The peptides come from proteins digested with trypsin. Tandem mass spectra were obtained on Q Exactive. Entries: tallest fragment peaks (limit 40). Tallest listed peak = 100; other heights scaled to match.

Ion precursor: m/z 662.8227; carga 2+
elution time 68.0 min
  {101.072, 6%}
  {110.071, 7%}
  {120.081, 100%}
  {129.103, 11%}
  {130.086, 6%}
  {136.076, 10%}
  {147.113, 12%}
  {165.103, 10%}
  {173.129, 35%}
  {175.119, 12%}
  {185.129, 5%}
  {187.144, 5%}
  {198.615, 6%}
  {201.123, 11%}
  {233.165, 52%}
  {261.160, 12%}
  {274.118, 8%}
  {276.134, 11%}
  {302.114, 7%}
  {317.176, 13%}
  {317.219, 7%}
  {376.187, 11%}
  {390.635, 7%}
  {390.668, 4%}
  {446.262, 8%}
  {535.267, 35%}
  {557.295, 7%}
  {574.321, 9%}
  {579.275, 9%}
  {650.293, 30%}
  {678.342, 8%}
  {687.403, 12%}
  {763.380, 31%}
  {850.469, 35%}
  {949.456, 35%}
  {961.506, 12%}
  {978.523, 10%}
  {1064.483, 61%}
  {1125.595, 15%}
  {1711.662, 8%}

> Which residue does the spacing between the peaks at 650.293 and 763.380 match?
That is a gap of 113.087, so it matches leucine or isoleucine (L/I) (residue mass 113.084).

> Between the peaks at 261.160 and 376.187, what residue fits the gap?
The residue mass of aspartate (D) is 115.027, which matches the gap of 115.027.

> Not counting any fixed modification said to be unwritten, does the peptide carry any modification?
No modification to report.

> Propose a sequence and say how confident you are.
{"FIDWLDTAGMR": "99%"}

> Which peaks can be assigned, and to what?
| m/z | ion |
|---|---|
| 120.08 | F immonium |
| 1064.48 | y9 |
| 233.17 | a2 |
| 949.46 | y8 |
| 535.27 | y5 |
| 763.38 | y7 |
| 650.29 | y6 |
| 175.12 | y1 |
| 261.16 | b2 |
| 376.19 | b3 |
| 274.12 | internal-DW-CO |
| 302.11 | internal-DW |

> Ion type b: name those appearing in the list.
b2 and b3.